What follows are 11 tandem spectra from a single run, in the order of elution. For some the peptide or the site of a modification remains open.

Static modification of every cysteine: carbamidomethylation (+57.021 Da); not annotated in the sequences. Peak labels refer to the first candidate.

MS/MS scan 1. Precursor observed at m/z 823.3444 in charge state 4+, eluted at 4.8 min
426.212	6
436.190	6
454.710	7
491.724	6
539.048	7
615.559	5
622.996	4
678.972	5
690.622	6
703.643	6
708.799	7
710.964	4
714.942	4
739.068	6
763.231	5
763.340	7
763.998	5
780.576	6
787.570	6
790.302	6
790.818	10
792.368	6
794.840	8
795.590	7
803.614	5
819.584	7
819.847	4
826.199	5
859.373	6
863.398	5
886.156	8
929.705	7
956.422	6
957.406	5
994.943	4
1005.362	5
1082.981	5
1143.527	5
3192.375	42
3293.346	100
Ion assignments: 956.42 b23-H3PO4++; 491.72 y12++; 1005.36 b11; 1143.53 y28++
Interpretation: DGQGTAGGHGS(ph)GGGQRPGGGHGSGGGQGPGDGHGSGGGK
Posterior probability: 20%
Lower-ranked matches: DGQGT(ph)AGGHGSGGGQRPGGGHGSGGGQGPGDGHGSGGGK 15%; DGQGTAGGHGSGGGQRPGGGHGSGGGQGPGDGHGS(ph)GGGK 15%; DGQGTAGGHGSGGGQRPGGGHGS(ph)GGGQGPGDGHGSGGGK 10%
The fragments leave the site open.
Observed mass: 3289.348 Da

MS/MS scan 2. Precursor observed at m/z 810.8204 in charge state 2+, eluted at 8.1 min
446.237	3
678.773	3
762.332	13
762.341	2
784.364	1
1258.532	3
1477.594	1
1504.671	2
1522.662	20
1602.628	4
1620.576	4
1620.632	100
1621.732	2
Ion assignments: 1620.63 precursor; 678.77 y14++; 1258.53 y14-H3PO4; 446.24 y4; 784.36 y8
Interpretation: TYSSSGSS(ph)GGSHPSSR
Posterior probability: 10%
Lower-ranked matches: TYS(ph)SSGSSGGSHPSSR 10%; TYSSSGS(ph)SGGSHPSSR 10%; TYSS(ph)SGSSGGSHPSSR 10%
The fragments leave the site open.
Observed mass: 1619.626 Da

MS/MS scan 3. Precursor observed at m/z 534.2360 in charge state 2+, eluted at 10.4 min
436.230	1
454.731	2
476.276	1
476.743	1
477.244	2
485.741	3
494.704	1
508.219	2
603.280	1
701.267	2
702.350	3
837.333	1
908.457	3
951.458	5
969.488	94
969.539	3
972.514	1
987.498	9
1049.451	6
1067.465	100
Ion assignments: 1067.47 precursor; 702.35 y7-H3PO4; 477.24 y4; 701.27 y6; 436.23 b4-H3PO4; 603.28 y6-H3PO4
Interpretation: (pyro)-QRVS(ph)GNTSR
Posterior probability: 80%
Observed mass: 1066.457 Da

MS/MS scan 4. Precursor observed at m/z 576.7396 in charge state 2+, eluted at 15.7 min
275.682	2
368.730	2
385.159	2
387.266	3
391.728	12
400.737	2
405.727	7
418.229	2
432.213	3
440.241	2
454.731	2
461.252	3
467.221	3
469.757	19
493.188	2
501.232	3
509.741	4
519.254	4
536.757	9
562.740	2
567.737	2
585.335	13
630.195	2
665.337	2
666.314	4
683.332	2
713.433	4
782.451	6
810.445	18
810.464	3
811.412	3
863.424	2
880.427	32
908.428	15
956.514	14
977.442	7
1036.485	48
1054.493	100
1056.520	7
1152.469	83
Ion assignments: 1152.47 precursor; 880.43 y7-H2O; 585.34 y5-H3PO4; 713.43 y6-H3PO4; 811.41 y6; 387.27 y3; 501.23 b5-H3PO4; 400.74 y7-H3PO4++; 567.74 precursor-H2O++
Interpretation: S(ph)SSKES(ph)LVR
Posterior probability: 50%
Lower-ranked matches: SS(ph)SKES(ph)LVR 30%; SSS(ph)KES(ph)LVR 10%
The fragments leave the site open.
Taxon: Homo sapiens; Observed mass: 1151.465 Da

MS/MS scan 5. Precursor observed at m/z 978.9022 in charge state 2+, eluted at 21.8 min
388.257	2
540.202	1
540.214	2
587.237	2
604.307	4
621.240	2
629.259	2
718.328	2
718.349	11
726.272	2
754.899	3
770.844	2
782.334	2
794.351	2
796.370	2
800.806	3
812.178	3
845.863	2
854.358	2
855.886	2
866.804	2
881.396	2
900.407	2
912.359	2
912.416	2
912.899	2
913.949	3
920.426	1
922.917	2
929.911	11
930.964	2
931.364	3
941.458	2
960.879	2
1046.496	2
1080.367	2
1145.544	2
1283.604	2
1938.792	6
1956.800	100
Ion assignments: 1956.80 precursor; 718.35 y6; 929.91 precursor-H3PO4++; 604.31 y5; 540.21 b5-H2O; 1145.54 y10
Interpretation: YSSGYSS(ph)AEQVNQDVSR
Posterior probability: 15%
Lower-ranked matches: YSSGYS(ph)SAEQVNQDVSR 15%; YSS(ph)GYSSAEQVNQDVSR 10%; YS(ph)SGYSSAEQVNQDVSR 10%
The fragments leave the site open.
Observed mass: 1955.790 Da

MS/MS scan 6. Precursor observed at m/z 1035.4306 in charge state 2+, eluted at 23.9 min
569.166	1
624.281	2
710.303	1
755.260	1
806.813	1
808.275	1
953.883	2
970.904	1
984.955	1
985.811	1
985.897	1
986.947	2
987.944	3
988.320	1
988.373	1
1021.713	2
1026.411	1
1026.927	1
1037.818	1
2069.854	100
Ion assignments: 2069.85 precursor; 1026.41 b11; 1026.93 precursor-NH3++
Interpretation: SEAGHASSPDSEVTS(ph)LCQK
Posterior probability: 30%
Lower-ranked matches: SEAGHASSPDSEVT(ph)SLCQK 20%
The fragments leave the site open.
Observed mass: 2068.847 Da

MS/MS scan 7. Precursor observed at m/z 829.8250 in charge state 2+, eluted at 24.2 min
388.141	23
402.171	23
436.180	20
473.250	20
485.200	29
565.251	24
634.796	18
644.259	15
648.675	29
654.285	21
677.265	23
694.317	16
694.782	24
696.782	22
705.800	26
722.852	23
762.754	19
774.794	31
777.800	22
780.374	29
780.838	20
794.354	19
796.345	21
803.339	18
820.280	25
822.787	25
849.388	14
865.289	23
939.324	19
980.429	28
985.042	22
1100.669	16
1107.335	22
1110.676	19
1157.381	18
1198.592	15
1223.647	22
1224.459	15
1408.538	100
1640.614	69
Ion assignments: 1408.54 y11; 980.43 y8; 565.25 y5; 865.29 b6; 777.80 y12-NH3++; 780.84 precursor-H3PO4++; 436.18 b4; 794.35 y7
Interpretation: SYGQY(ph)WTQEDSSK
Posterior probability: 90%
Modifications: phosphorylation on Y5; Monoisotopic mass: 1657.6297 Da; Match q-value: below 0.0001; Taxon: Homo sapiens; Observed mass: 1657.635 Da; Order taken from the database: S1-Y2, G3-Q4, T7-Q8, E9-K13

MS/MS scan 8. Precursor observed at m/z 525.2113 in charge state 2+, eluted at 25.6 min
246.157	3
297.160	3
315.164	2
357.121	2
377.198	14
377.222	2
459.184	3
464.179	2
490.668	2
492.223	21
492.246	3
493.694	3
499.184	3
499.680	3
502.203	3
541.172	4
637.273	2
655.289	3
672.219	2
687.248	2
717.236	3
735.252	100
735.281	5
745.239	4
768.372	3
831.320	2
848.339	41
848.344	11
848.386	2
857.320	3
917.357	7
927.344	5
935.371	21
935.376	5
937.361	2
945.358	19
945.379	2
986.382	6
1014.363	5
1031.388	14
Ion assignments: 735.25 y5; 848.34 y6; 935.37 y7; 492.22 y4; 377.20 y3; 917.36 y7-H2O; 541.17 b4-NH3; 717.24 y5-H2O; 246.16 y2; 459.18 y7-H2O++; 297.16 b3-H2O; 357.12 int LY(ph); 831.32 y6-NH3; 315.16 b3
Interpretation: NSLY(ph)DMAR
Posterior probability: 99%
Modifications: phosphorylation on Y4; Monoisotopic mass: 1048.4049 Da; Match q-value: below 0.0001; Observed mass: 1048.408 Da; Order taken from the database: A7-R8

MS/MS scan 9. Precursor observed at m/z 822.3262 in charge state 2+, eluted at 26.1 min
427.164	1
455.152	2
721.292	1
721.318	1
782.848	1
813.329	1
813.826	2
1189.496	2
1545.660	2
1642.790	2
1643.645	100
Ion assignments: 1643.65 precursor; 1189.50 y9; 813.83 precursor-NH3++; 455.15 b4; 721.29 y11++; 813.33 precursor-H2O++
Interpretation: SDDHPDVVY(ph)ETMR
Posterior probability: 45%
Lower-ranked matches: SDDHPDVVYET(ph)MR 15%
The fragments leave the site open.
Observed mass: 1642.638 Da

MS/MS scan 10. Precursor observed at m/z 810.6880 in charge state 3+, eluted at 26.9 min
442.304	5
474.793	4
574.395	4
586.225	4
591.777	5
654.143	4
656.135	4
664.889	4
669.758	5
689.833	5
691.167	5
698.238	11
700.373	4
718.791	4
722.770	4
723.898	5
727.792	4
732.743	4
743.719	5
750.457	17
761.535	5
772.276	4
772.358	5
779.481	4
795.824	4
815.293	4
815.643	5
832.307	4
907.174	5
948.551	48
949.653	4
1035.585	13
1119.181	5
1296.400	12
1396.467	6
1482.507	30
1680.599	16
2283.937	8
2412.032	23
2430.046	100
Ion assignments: 2430.05 precursor; 948.55 y9; 1482.51 b13; 750.46 y7; 1680.60 b15; 1035.59 y10; 1296.40 b11; 698.24 b12++; 2283.94 b21; 442.30 y4; 732.74 b13-H2O++
Interpretation: SNSQS(ph)DSHDEEVSPTPPNPVVK
Posterior probability: 25%
Lower-ranked matches: S(ph)NSQSDSHDEEVSPTPPNPVVK 25%; SNSQSDS(ph)HDEEVSPTPPNPVVK 20%; SNS(ph)QSDSHDEEVSPTPPNPVVK 20%
The fragments leave the site open.
Taxon: Homo sapiens; Observed mass: 2429.042 Da

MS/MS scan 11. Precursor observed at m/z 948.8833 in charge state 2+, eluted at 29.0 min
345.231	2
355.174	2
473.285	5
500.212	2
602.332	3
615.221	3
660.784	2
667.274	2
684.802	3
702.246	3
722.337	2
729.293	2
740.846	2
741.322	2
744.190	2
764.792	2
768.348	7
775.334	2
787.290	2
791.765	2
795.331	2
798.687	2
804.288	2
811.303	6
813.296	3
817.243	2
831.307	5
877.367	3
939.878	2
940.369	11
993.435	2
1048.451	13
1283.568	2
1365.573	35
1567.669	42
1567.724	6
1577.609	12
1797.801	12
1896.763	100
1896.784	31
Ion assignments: 1896.76 precursor; 1048.45 y10; 940.37 precursor-NH3++; 831.31 b7-H2O; 473.29 y5; 702.25 b6; 602.33 y6; 615.22 b5; 939.88 precursor-H2O++; 345.23 y3
Interpretation: SGQVY(ph)SFGCNDEGALGR
Posterior probability: 85%
Modifications: phosphorylation on Y5; Monoisotopic mass: 1895.7509 Da; Taxon: Homo sapiens; Observed mass: 1895.752 Da; Order taken from the database: S1-Y5, G8-D11, G13-A14, L15-R17

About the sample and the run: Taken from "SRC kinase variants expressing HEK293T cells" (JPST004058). The sample was obtained from Homo sapiens. The sample: strain: HEK293T; material: cell lysate; extract: TiO2 phosphopeptide enrichment. Digestion of the proteins employed trypsin.